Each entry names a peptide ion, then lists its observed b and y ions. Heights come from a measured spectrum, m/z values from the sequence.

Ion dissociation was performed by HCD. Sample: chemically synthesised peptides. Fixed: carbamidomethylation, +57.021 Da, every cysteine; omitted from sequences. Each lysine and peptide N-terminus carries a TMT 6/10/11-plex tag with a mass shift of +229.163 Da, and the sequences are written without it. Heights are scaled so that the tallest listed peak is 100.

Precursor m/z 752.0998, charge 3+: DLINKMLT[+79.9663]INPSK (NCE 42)
- 280.684 <3> <y3++>
- 345.197 <55> <b1>
- 376.276 <56> <y1>
- 458.281 <36> <b2>
- 463.308 <16> <y2>
- 521.837 <53> <b5++>
- 560.361 <100> <y3>
- 571.365 <23> <b3>
- 587.357 <43> <b6++>
- 643.899 <23> <b7++>
- 674.403 <37> <y4>
- 685.408 <63> <b4>
- 787.488 <12> <y5>
- 1042.666 <4> <b5>
- 1173.707 <3> <b6>

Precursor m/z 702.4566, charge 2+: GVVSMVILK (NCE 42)
- 287.192 <67> <b1>
- 376.276 <82> <y1>
- 386.260 <100> <b2>
- 485.328 <47> <b3>
- 489.360 <59> <y2>
- 572.361 <58> <b4>
- 602.444 <33> <y3>
- 701.512 <14> <y4>
- 703.401 <56> <b5>
- 802.469 <55> <b6>
- 832.553 <8> <y5>
- 915.553 <23> <b7>
- 919.585 <14> <y6>
- 1018.653 <5> <y7>
- 1028.638 <5> <b8>

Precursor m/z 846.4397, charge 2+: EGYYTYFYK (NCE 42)
- 359.213 <100> <b1>
- 376.276 <84> <y1>
- 416.234 <95> <b2>
- 539.339 <49> <y2>
- 579.298 <82> <b3>
- 686.407 <27> <y3>
- 742.361 <49> <b4>
- 843.409 <37> <b5>
- 849.471 <12> <y4>
- 950.518 <8> <y5>
- 1006.472 <16> <b6>
- 1113.582 <4> <y6>
- 1153.540 <6> <b7>
- 1333.667 <2> <y8>

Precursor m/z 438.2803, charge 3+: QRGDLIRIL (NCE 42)
- 132.102 <6> <y1>
- 245.186 <3> <y2>
- 257.669 <5> <b2++>
- 286.179 <1> <b3++>
- 343.693 <100> <b4++>
- 358.229 <17> <b1>
- 400.235 <23> <b5++>
- 401.287 <24> <y3>
- 456.777 <15> <b6++>
- 514.371 <22> <y4>
- 627.455 <17> <y5>
- 686.378 <7> <b4>
- 742.482 <4> <y6>
- 799.504 <10> <y7>
- 912.546 <2> <b6>

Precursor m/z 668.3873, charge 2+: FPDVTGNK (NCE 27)
- 376.276 <7> <y1>
- 377.239 <100> <b1>
- 474.291 <2> <b2>
- 480.272 <7> <y7++>
- 490.319 <3> <y2>
- 547.340 <8> <y3>
- 589.318 <36> <b3>
- 648.388 <12> <y4>
- 688.387 <6> <b4>
- 747.456 <24> <y5>
- 789.434 <2> <b5>
- 846.456 <1> <b6>
- 862.483 <1> <y6>
- 959.536 <23> <y7>

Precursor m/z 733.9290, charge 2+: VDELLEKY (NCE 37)
- 329.239 <37> <b1>
- 444.266 <100> <b2>
- 539.339 <63> <y2>
- 573.308 <82> <b3>
- 643.392 <29> <b7++>
- 668.382 <43> <y3>
- 686.392 <78> <b4>
- 781.466 <45> <y4>
- 799.476 <60> <b5>
- 894.550 <29> <y5>
- 928.519 <61> <b6>
- 1023.592 <37> <y6>
- 1138.619 <39> <y7>

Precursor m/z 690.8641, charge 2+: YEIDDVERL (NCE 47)
- 132.102 <6> <y1>
- 288.203 <45> <y2>
- 393.234 <49> <b1>
- 417.246 <7> <y3>
- 516.314 <53> <y4>
- 522.276 <96> <b2>
- 631.341 <28> <y5>
- 635.360 <21> <b3>
- 746.368 <15> <y6>
- 750.387 <38> <b4>
- 859.452 <5> <y7>
- 865.414 <100> <b5>
- 964.482 <5> <b6>
- 988.495 <2> <y8>

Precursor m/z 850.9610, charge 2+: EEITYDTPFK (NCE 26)
- 359.213 <19> <b1>
- 376.276 <27> <y1>
- 488.255 <43> <b2>
- 523.344 <5> <y2>
- 601.339 <31> <b3>
- 620.397 <54> <y3>
- 702.387 <24> <b4>
- 721.445 <96> <y4>
- 836.472 <19> <y5>
- 865.450 <13> <b5>
- 980.477 <100> <b6>
- 999.535 <18> <y6>
- 1081.525 <28> <b7>
- 1100.583 <35> <y7>
- 1213.667 <17> <y8>
- 1325.646 <9> <b9>
- 1342.709 <12> <y9>

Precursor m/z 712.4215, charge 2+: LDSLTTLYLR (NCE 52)
- 175.119 <92> <y1>
- 288.203 <10> <y2>
- 343.254 <25> <b1>
- 451.266 <7> <y3>
- 458.281 <100> <b2>
- 545.313 <93> <b3>
- 564.350 <5> <y4>
- 658.397 <40> <b4>
- 665.398 <2> <y5>
- 759.445 <22> <b5>
- 766.446 <2> <y6>
- 860.493 <4> <b6>
- 966.562 <4> <y8>

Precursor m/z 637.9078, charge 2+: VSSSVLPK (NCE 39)
- 329.239 <26> <b1>
- 376.276 <17> <y1>
- 416.271 <11> <b2>
- 473.328 <100> <y2>
- 503.303 <9> <b3>
- 586.413 <14> <y3>
- 590.335 <30> <b4>
- 685.481 <2> <y4>
- 689.403 <31> <b5>
- 772.513 <2> <y5>
- 802.487 <21> <b6>
- 859.545 <2> <y6>
- 946.577 <5> <y7>

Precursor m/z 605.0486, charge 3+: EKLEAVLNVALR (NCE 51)
- 175.119 <80> <y1>
- 288.203 <8> <y2>
- 343.221 <1> <y6++>
- 358.739 <16> <b2++>
- 359.213 <20> <b1>
- 415.281 <13> <b3++>
- 458.309 <9> <y4>
- 479.802 <100> <b4++>
- 515.321 <91> <b5++>
- 564.855 <48> <b6++>
- 572.352 <9> <y5>
- 621.397 <9> <b7++>
- 678.419 <7> <b8++>
- 685.436 <8> <y6>
- 716.471 <4> <b2>
- 784.504 <4> <y7>
- 829.555 <3> <b3>
- 855.541 <10> <y8>
- 958.597 <7> <b4>
- 984.584 <5> <y9>
- 1029.635 <7> <b5>
- 1097.668 <3> <y10>
- 1128.703 <3> <b6>

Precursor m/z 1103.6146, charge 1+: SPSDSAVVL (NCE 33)
- 317.202 <51> <b1>
- 501.287 <8> <b3>
- 616.314 <100> <b4>
- 703.346 <31> <b5>
- 774.383 <82> <b6>
- 787.420 <7> <y8>
- 873.452 <92> <b7>
- 972.520 <47> <b8>

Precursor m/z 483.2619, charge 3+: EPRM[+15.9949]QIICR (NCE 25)
- 175.119 <7> <y1>
- 306.687 <9> <b3++>
- 335.150 <2> <y2>
- 359.213 <70> <b1>
- 380.205 <2> <b4++>
- 448.234 <6> <y3>
- 500.776 <3> <b6++>
- 545.286 <100> <y8++>
- 557.318 <9> <b7++>
- 561.318 <5> <y4>
- 637.333 <9> <b8++>
- 689.376 <4> <y5>
- 836.412 <2> <y6>